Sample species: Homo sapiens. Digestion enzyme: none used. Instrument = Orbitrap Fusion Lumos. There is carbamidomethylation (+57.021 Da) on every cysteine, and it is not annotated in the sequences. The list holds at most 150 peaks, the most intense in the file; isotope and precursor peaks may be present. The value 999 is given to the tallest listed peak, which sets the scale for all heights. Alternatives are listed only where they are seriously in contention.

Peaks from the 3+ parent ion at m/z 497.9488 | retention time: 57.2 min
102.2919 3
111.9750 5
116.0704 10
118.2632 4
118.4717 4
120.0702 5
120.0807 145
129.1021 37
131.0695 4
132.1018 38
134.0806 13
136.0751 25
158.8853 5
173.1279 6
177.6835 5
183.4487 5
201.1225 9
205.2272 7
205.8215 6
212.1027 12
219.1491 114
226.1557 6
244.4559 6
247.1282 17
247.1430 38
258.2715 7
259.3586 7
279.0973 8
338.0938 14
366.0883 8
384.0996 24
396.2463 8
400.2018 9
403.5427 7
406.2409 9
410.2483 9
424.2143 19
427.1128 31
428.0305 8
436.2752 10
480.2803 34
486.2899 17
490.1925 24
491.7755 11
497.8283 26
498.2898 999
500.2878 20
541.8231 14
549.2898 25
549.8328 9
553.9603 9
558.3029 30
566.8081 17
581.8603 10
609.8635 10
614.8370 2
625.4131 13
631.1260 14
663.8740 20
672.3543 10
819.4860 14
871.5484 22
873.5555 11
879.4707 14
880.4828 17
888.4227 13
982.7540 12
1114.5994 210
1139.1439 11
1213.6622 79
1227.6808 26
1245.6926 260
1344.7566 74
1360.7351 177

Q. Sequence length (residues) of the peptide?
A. 12 amino acid residues.

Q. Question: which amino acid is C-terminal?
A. It is leucine or isoleucine (L/I).

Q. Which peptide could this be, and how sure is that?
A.
1. FVILRKNPNYDL (0.99)

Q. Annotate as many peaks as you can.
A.
120.0807,imm F
132.1018,y1
136.0751,imm Y
212.1027,NP internal
219.1491,a2
247.1282,y2
247.1430,b2
279.0973,YD internal
436.2752,b7++
490.1925,PNYD internal
541.8231,b9++
566.8081,y9++
614.8370,b10-NH3++
663.8740,y11-H2O++
672.3543,b11-NH3++
871.5484,b7
1114.5994,y9-H2O
1227.6808,b10-H2O
1245.6926,b10
1344.7566,y11
1360.7351,b11